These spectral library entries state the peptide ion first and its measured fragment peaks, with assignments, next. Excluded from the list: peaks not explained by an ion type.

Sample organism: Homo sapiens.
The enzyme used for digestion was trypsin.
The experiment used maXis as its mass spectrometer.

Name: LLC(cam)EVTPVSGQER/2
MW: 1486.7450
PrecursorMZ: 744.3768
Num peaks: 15
387.207 21 b3
389.149 50 C(cam)EV internal
490.193 20 C(cam)EVT internal
502.230 15 LC(cam)EV internal
516.248 19 b4
576.275 17 y5
615.322 38 b5
622.294 12 y11-H2O^2
631.295 59 y11^2
716.362 14 b6
772.396 100 y7
873.442 96 y8
972.506 25 y9
1101.558 18 y10
1261.584 24 y11
Conf.: 0.99